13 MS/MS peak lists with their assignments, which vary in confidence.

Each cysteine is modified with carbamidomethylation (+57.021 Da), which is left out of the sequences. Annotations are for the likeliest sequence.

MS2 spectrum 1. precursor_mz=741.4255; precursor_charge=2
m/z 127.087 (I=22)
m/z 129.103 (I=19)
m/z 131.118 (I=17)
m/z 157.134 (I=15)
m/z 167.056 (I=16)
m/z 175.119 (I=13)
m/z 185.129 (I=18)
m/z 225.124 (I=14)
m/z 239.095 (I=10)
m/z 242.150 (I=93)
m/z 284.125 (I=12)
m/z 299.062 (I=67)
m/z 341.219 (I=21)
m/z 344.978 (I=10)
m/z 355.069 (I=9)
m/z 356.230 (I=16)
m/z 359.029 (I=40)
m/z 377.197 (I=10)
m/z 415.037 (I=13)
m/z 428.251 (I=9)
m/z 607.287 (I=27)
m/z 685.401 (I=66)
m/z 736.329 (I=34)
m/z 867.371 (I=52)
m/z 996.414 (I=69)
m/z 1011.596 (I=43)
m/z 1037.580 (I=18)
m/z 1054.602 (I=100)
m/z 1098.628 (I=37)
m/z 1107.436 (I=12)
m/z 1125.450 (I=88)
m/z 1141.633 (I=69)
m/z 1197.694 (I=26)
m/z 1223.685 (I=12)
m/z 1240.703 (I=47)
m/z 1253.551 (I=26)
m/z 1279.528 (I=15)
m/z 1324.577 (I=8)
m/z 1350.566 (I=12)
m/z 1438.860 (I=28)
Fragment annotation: 175.119: y1, 685.401: y6, 1054.602: y9, 1141.633: y10, 1240.703: y11, 242.150: b2, 341.219: b3, 428.251: b4, 1037.580: y9-NH3, 1223.685: y11-NH3, 225.124: b2-NH3
Leading candidate: IQVSPTK[Carbamyl]PLATQR
Probability correct: 0.40

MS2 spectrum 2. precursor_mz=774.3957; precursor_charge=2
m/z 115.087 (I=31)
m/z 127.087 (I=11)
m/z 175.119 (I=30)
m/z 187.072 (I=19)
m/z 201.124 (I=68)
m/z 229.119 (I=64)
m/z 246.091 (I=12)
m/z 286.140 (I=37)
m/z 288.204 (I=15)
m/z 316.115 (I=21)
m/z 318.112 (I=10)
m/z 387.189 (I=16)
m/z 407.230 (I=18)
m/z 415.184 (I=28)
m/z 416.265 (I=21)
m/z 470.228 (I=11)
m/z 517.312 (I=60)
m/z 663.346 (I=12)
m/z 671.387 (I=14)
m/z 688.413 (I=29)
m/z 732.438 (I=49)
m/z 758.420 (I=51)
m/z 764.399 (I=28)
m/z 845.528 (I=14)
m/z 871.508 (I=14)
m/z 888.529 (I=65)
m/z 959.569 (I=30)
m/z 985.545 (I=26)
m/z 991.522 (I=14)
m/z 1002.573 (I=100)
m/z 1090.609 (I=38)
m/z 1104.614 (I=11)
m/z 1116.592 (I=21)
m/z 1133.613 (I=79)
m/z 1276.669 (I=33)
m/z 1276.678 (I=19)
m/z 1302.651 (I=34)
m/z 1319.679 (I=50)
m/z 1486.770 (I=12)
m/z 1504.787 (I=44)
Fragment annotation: 175.119: y1, 288.204: y2, 416.265: y3, 517.312: y4, 688.413: y5, 888.529: y7, 1002.573: y8, 1133.613: y9, 1319.679: y11, 229.119: b2, 286.140: b3, 415.184: b4, 671.387: y5-NH3, 758.420: y6-NH3, 871.508: y7-NH3, 985.545: y8-NH3, 1116.592: y9-NH3, 1302.651: y11-NH3, 201.124: a2, 387.189: a4, 187.072: internal-EG, 246.091: internal-MN, 316.115: internal-EGE, 318.112: internal-GEM
Leading candidate: VEGEMNLSK[Carbamyl]TQLR
Probability correct: 0.90
Chemical formula: C63H110N20O23S | Cleavages seen: 10 of 12

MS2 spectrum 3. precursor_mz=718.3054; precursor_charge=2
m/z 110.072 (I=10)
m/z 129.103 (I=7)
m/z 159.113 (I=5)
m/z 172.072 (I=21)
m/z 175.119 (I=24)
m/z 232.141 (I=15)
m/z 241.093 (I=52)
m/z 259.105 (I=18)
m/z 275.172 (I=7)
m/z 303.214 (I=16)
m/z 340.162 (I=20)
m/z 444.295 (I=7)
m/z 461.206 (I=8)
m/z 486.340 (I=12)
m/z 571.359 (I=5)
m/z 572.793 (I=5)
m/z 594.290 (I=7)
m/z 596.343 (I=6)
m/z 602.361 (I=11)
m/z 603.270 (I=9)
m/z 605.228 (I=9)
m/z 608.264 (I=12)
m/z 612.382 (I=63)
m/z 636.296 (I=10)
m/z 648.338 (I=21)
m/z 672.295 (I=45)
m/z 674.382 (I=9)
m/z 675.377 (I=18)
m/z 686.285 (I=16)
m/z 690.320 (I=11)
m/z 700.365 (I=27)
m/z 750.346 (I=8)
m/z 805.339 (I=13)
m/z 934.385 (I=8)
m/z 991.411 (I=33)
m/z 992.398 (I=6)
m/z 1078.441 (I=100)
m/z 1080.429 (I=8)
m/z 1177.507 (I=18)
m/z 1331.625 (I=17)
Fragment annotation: 175.119: y1, 232.141: y2, 461.206: y4, 690.320: y6, 805.339: y7, 934.385: y8, 991.411: y9, 1078.441: y10, 1177.507: y11, 172.072: b2, 259.105: b3, 672.295: y6-H2O, 241.093: b3-H2O, 340.162: b4-H2O
Leading candidate: NGSVSGEDQTNN[Deamidated]GR
Probability correct: 0.95
Other contenders: NGSVSGEDQTN[Deamidated]NGR (prob. 0.05)
Chemical formula: C53H86N20O27 | Cleavages seen: 10 of 13

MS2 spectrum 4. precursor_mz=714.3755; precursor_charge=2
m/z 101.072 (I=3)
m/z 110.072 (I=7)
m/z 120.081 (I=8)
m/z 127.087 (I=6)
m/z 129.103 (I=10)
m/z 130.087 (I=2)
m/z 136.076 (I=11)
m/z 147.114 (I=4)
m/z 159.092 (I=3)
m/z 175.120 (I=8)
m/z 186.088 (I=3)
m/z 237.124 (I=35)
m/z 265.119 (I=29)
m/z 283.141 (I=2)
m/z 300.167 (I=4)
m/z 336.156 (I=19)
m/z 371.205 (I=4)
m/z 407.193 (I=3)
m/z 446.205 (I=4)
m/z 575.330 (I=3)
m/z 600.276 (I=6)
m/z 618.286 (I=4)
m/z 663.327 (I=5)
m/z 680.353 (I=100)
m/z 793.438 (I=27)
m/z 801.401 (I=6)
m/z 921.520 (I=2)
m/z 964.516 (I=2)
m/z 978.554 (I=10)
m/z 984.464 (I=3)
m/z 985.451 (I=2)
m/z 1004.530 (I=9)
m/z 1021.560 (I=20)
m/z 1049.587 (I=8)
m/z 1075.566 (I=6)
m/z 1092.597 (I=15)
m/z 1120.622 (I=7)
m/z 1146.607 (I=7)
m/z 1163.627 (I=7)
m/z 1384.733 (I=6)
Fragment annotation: 175.120: y1, 680.353: y6, 793.438: y7, 1021.560: y9, 1092.597: y10, 1163.627: y11, 265.119: b2, 336.156: b3, 407.193: b4, 663.327: y6-NH3, 1004.530: y9-NH3, 1075.566: y10-NH3, 1146.607: y11-NH3, 446.205: b5-H2O, 618.286: b6-NH3, 237.124: a2, 300.167: internal-AGK[Carbamyl], 371.205: internal-AAGK[Carbamyl], 120.081: Imm-F, 136.076: Imm-Y
Leading candidate: TYAAGK[Carbamyl]IPGGFFR
Probability correct: 0.90
Chemical formula: C67H98N18O17 | Cleavages seen: 6 of 12

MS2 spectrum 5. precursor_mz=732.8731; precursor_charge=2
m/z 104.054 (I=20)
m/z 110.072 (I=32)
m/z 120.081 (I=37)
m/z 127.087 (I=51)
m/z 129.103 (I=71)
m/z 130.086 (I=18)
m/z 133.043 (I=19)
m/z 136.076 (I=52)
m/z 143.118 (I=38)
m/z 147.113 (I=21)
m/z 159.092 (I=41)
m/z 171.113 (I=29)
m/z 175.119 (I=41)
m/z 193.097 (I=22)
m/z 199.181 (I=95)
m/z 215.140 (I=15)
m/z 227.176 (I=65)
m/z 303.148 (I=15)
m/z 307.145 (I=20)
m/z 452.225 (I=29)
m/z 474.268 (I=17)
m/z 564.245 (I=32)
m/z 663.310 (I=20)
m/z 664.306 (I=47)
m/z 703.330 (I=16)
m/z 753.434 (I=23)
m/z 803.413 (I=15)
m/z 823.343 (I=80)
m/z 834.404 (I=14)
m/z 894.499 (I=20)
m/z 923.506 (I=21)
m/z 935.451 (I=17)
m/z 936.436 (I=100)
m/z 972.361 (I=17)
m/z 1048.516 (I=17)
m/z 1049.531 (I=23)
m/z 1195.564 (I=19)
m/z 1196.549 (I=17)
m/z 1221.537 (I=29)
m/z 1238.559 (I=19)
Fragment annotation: 147.113: y1, 307.145: y2, 564.245: y4, 663.310: y5, 823.343: y6, 936.436: y7, 1238.559: y9, 227.176: b2, 129.103: y1-H2O, 130.086: y1-NH3, 1221.537: y9-NH3, 199.181: a2, 303.148: internal-MK[Carbamyl], 104.054: Imm-M, 133.043: Imm-C(cam)
Leading candidate: IIMK[Carbamyl]LCVEQCK
Probability correct: 0.90
Chemical formula: C61H109N17O18S3 | Cleavages seen: 7 of 10

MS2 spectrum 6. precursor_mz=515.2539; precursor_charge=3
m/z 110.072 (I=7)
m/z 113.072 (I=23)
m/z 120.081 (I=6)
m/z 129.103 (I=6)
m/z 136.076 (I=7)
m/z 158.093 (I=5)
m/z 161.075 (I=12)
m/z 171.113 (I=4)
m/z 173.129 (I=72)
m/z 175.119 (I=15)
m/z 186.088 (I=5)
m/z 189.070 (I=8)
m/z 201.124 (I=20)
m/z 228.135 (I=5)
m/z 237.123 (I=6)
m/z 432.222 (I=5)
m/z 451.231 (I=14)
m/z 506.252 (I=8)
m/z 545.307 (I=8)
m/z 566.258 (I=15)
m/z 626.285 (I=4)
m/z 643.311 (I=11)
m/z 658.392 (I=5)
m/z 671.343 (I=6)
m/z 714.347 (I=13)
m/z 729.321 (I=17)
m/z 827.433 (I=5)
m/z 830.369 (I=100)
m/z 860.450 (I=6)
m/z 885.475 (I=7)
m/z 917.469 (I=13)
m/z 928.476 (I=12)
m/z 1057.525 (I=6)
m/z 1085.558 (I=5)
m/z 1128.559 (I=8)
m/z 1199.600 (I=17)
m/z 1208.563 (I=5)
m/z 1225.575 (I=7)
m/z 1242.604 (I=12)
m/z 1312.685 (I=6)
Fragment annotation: 175.119: y1, 506.252: y3, 643.311: y4, 714.347: y5, 827.433: y6, 928.476: y7, 1057.525: y8, 1128.559: y9, 1242.604: y10, 189.070: b2, 158.093: y1-NH3, 626.285: y4-NH3, 1225.575: y10-NH3, 161.075: a2, 110.072: Imm-H
Leading candidate: GMINAETLAHCK[Carbamyl]R
Probability correct: 0.90
Chemical formula: C62H106N22O20S2 | Cleavages seen: 10 of 12

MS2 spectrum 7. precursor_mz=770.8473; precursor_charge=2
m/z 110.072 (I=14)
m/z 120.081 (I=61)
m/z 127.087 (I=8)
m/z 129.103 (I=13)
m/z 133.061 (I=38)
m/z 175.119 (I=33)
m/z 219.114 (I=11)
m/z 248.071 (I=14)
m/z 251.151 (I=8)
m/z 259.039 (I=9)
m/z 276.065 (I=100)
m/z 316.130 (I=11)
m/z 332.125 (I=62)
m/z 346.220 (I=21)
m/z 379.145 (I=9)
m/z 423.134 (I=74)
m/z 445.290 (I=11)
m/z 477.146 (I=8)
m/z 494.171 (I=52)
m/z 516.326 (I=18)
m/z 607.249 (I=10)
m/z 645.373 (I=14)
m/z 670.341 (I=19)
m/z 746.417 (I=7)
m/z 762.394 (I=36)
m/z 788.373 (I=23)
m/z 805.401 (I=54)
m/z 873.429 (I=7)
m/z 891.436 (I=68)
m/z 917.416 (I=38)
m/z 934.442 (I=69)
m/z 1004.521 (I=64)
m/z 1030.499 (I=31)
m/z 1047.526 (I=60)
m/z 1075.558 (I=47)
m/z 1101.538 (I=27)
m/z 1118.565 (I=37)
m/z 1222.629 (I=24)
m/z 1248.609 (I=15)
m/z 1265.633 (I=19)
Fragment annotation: 175.119: y1, 346.220: y2, 445.290: y3, 516.326: y4, 645.373: y5, 805.401: y6, 934.442: y7, 1047.526: y8, 1118.565: y9, 1265.633: y10, 276.065: b2, 423.134: b3, 494.171: b4, 607.249: b5, 788.373: y6-NH3, 917.416: y7-NH3, 1030.499: y8-NH3, 1101.538: y9-NH3, 1248.609: y10-NH3, 248.071: a2, 219.114: internal-FA, 379.145: internal-CFA, 120.081: Imm-F
Leading candidate: DCFALECEAVK[Carbamyl]R
Probability correct: 0.90
Chemical formula: C63H101N19O22S2 | Cleavages seen: 10 of 11

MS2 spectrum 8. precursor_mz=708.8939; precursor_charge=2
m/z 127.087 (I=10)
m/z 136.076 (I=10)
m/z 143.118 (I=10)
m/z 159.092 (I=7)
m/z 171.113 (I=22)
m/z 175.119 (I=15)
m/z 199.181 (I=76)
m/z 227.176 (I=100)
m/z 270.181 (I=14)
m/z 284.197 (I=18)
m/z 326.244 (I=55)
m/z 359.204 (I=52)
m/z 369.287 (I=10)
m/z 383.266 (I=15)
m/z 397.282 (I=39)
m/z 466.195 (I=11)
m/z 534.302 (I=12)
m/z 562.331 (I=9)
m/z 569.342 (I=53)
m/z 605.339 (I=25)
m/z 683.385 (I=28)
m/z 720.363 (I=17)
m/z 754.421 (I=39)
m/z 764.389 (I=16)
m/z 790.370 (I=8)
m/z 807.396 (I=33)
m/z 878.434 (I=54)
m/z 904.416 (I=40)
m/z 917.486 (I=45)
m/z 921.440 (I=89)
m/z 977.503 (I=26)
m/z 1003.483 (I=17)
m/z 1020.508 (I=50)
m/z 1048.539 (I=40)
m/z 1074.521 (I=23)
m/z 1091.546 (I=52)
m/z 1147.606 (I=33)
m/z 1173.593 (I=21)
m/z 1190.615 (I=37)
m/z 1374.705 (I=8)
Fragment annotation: 175.119: y1, 534.302: y4, 605.339: y5, 720.363: y6, 807.396: y7, 921.440: y8, 1020.508: y9, 1091.546: y10, 1190.615: y11, 227.176: b2, 326.244: b3, 397.282: b4, 790.370: y7-NH3, 904.416: y8-NH3, 1003.483: y9-NH3, 1074.521: y10-NH3, 1173.593: y11-NH3, 199.181: a2, 369.287: a4, 143.118: internal-VA-CO, 171.113: internal-VA, 270.181: internal-VAV, 284.197: internal-IVA, 383.266: internal-IVAV
Leading candidate: LIVAVNSDASTK[Carbamyl]R
Probability correct: 0.90
Chemical formula: C59H105N19O21 | Cleavages seen: 9 of 12

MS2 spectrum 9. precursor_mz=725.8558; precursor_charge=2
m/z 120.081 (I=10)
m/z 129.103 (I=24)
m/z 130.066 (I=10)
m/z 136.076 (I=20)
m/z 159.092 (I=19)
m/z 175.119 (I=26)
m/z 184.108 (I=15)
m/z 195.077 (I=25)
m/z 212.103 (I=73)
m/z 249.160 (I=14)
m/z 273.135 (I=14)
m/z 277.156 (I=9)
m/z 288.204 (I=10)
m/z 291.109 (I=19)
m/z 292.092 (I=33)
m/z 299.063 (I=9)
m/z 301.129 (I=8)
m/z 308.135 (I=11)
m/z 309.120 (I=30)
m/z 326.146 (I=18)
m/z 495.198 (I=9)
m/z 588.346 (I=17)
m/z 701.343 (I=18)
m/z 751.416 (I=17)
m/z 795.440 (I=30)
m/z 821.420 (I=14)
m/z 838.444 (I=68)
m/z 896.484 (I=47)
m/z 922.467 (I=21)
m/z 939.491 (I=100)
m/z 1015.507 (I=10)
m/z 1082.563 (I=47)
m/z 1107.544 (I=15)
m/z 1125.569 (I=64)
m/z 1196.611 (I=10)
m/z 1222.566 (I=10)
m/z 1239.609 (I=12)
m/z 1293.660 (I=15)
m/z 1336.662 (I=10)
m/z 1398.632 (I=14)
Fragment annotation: 175.119: y1, 288.204: y2, 588.346: y4, 751.416: y5, 838.444: y6, 939.491: y7, 1125.569: y8, 1239.609: y9, 1336.662: y10, 212.103: b2, 326.146: b3, 821.420: y6-NH3, 922.467: y7-NH3, 195.077: b2-NH3, 308.135: b3-H2O, 309.120: b3-NH3, 495.198: b4-NH3, 184.108: a2, 273.135: internal-NW-CO, 301.129: internal-NW, 136.076: Imm-Y, 159.092: Imm-W
Leading candidate: NPNWTSYEK[Carbamyl]LR
Probability correct: 0.90
Chemical formula: C64H95N19O20 | Cleavages seen: 9 of 10

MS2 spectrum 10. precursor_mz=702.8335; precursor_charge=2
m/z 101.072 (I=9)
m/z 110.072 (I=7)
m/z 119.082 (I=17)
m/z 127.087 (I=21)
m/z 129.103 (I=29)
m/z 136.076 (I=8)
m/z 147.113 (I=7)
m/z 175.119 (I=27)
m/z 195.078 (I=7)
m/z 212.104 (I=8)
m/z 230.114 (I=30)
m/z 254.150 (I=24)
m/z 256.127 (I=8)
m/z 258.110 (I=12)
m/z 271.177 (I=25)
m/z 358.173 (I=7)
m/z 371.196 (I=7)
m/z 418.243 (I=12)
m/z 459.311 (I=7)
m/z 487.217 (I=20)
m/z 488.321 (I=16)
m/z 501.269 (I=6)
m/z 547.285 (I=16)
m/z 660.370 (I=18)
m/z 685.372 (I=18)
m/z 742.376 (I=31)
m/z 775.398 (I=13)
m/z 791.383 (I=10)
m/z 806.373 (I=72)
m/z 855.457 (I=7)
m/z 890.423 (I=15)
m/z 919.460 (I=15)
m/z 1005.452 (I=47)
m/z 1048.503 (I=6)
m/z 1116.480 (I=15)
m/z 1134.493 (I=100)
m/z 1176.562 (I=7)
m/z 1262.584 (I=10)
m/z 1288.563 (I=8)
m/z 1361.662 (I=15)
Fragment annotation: 175.119: y1, 418.243: y4, 547.285: y5, 660.370: y6, 775.398: y7, 890.423: y8, 1005.452: y9, 1134.493: y10, 271.177: b2, 1116.480: y10-H2O, 1288.563: y11-NH3, 254.150: b2-NH3
Leading candidate: VK[Carbamyl]EDDDIEAATR
Probability correct: 0.85
Chemical formula: C56H93N17O25 | Cleavages seen: 8 of 11

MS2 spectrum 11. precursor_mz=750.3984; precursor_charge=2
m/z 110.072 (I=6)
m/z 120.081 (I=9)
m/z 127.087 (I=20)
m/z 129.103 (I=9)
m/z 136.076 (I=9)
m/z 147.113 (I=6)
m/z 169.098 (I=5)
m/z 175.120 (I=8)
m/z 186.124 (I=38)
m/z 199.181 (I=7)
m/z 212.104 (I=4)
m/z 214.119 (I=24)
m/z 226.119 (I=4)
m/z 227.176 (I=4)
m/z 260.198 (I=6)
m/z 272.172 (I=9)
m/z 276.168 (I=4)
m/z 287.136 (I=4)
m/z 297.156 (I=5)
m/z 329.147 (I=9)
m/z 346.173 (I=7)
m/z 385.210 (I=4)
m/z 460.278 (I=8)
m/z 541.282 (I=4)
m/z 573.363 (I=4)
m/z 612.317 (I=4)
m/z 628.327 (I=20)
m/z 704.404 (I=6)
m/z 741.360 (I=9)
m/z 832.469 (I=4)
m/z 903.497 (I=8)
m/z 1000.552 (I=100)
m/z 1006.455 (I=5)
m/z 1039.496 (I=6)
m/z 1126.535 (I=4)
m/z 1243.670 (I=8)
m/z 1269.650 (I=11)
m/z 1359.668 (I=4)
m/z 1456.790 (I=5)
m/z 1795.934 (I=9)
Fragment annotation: 147.113: y1, 260.198: y2, 460.278: y4, 573.363: y5, 704.404: y6, 832.469: y7, 903.497: y8, 1000.552: y9, 214.119: b2, 329.147: b3, 129.103: y1-H2O, 1269.650: y11-NH3, 186.124: a2, 169.098: internal-PA, 287.136: internal-DK[Carbamyl], 297.156: internal-PAQ, 541.282: internal-PAQML, 612.317: internal-PAQMLA
Leading candidate: NVDK[Carbamyl]PAQMLAELK
Probability correct: 0.90
Chemical formula: C64H110N18O21S | Cleavages seen: 10 of 12

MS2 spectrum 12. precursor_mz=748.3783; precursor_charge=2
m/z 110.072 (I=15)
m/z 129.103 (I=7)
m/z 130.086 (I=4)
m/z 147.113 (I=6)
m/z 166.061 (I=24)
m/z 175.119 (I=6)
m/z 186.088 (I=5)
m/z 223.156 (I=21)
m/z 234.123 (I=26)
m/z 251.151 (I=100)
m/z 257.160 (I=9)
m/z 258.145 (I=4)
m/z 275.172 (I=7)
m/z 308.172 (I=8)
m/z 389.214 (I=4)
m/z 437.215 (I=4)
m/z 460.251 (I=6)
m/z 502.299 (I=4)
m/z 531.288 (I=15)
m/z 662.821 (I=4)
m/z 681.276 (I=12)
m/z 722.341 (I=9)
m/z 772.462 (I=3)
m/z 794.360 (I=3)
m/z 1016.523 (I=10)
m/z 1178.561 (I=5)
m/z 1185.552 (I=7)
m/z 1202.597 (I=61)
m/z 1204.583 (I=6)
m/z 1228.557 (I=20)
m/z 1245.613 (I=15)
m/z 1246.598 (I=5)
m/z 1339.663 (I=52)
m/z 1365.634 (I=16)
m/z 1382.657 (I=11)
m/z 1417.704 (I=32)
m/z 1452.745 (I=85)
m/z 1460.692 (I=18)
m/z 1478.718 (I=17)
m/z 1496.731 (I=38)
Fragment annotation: 147.113: y1, 275.172: y2, 460.251: y4, 531.288: y5, 1245.613: y11, 1382.657: y12, 251.151: b2, 308.172: b3, 437.215: b4, 681.276: b6, 794.360: b7, 129.103: y1-H2O, 130.086: y1-NH3, 257.160: y2-H2O, 258.145: y2-NH3, 1365.634: y12-NH3, 223.156: a2, 110.072: Imm-H
Leading candidate: LHGEEDLK[Carbamyl]ANAQK
Probability correct: 0.90
Chemical formula: C62H102N20O23 | Cleavages seen: 10 of 12

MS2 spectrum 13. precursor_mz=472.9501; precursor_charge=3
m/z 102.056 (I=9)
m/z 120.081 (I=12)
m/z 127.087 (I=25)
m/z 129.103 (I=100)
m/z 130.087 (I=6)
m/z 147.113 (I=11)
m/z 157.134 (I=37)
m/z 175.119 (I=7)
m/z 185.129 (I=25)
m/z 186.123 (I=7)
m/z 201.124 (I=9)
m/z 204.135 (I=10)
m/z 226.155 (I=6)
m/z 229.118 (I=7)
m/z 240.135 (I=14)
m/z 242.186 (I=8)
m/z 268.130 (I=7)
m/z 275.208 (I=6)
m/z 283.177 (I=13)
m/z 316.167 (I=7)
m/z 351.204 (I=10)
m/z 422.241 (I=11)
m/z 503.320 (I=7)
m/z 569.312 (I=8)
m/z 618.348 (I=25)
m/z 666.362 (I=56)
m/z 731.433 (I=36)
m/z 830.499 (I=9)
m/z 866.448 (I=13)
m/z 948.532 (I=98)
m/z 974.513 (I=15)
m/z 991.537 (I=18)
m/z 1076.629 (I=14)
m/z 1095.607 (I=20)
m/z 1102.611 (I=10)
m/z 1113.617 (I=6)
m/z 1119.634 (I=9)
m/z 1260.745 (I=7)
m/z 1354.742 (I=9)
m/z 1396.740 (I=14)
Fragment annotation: 147.113: y1, 204.135: y2, 351.204: y3, 422.241: y4, 569.312: y5, 666.362: y6, 991.537: y9, 1119.634: y10, 185.129: b2, 129.103: y1-H2O, 130.087: y1-NH3, 186.123: y2-H2O, 974.513: y9-NH3, 1102.611: y10-NH3, 157.134: a2, 283.177: internal-KPG, 316.167: internal-PFA, 120.081: Imm-F
Leading candidate: LAIKPGK[Carbamyl]PFAFGK
Probability correct: 0.75
Other contenders: LAIK[Carbamyl]PGKPFAFGK (prob. 0.10)

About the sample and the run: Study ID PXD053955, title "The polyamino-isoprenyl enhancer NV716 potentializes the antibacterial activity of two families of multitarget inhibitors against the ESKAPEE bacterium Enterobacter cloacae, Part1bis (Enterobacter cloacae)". Species sampled: Enterobacter cloacae. The digest was prepared with trypsin. Instrument for these spectra: Q Exactive Plus. Fragment peaks have been charge-reduced to 1+ wherever their charge could be determined.